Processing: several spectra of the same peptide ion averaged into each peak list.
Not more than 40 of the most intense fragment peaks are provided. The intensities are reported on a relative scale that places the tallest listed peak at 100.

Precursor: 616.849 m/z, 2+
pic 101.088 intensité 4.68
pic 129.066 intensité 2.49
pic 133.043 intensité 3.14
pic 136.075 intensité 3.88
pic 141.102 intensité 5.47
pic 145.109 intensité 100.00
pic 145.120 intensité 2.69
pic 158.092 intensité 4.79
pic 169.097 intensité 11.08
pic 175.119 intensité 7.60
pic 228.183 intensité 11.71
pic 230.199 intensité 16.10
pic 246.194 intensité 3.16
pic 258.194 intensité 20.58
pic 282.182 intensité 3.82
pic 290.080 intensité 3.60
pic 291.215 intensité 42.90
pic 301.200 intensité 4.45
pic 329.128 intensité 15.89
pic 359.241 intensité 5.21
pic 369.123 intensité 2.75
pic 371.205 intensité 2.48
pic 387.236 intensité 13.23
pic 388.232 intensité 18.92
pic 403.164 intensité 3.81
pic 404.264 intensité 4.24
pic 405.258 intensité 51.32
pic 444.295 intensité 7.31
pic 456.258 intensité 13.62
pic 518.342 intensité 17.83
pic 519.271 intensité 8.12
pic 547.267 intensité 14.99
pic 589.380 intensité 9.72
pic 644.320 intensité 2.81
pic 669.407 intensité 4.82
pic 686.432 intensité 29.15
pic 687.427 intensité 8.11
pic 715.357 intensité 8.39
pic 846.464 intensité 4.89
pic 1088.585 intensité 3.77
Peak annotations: 133.043 (imm. C(cam)), 141.102 (PA-CO internal), 145.109 (intact tag), 169.097 (PA internal), 230.199 (a1), 258.194 (b1), 282.182 (PAI internal), 290.080 (EC[+57.0215] internal), 291.215 (y1), 329.128 (C[+57.0215]PA internal), 359.241 (a2), 387.236 (b2), 388.232 (y2-NH3), 405.258 (y2), 518.342 (y3), 519.271 (a3), 547.267 (b3), 589.380 (y4), 644.320 (b4), 669.407 (y5-NH3), 686.432 (y5), 687.427 (y5 iso1), 715.357 (b5), 846.464 (y6)
First choice: [+144.1021]-LEC[+57.0215]PAINK[+144.1021]
ID confidence: 99%
Modified residues: an iTRAQ 4-plex tag on the N-terminus, carbamidomethylation on C3 and an iTRAQ 4-plex tag on K8 | Intensity explained: 83% | Backbone bonds with an ion: 7 of 7 | Source protein: Heat shock 70 kDa protein 6, chloroplastic (HSP70-6, Q9STW6) | Species: Arabidopsis thaliana | Stretches of unproven order: none

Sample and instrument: The sample is from Arabidopsis thaliana. MS/MS fragmentation: HCD.